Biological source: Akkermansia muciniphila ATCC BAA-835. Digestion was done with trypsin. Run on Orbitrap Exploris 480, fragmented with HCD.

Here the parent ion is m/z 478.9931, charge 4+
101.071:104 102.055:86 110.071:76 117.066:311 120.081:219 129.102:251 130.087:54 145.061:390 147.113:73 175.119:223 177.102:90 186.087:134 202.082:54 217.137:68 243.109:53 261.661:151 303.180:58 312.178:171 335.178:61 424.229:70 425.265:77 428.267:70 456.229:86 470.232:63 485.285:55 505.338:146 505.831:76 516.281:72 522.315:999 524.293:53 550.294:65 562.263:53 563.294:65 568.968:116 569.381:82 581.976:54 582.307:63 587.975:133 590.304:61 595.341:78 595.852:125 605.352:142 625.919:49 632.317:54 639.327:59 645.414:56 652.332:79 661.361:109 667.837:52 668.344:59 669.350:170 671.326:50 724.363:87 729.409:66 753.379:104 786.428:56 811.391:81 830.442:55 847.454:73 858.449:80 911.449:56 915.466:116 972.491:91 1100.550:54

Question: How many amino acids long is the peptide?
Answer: 18 residues.

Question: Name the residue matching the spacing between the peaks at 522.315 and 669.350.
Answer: Observed difference: 147.035. Matching residue: methionine (M) with oxidation. Residue mass: 147.035.

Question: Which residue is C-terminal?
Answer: Arginine, R.

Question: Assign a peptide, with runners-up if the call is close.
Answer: SGGTIRPGFEGGQM(+15.99)PLHR, 99%

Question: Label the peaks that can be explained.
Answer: y1 175.119 | y2 312.178 | y3 425.265 | y4 522.315 | y4^2+ 261.661 | y5 669.350 | y5^2+ 335.178 | y8 911.449 | y8^2+ 456.229 | y12^2+ 671.326 | y16^3+ 590.304 | b2 145.061 | b3 202.082 | y5-64 605.352 | y5-64^2+ 303.180 | y8-64 847.454 | y8-64^2+ 424.229 | y12-64^2+ 639.327 | a2 117.066 | internal GQ 186.087 | internal GGQ 243.109 | immonium Q 101.071 | immonium E 102.055 | immonium H 110.071 | immonium F 120.081

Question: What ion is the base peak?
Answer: The peak at m/z 522.315 belongs to y4, i.e. the last 4 residues (PLHR), charge 1+.

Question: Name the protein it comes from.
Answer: Large ribosomal subunit protein uL15 (rplO, B2UQM8), residues 43 to 60.

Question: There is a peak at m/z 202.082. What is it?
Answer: The ion b3 accounts for m/z 202.082: the first 3 residues (SGG), charge 1+.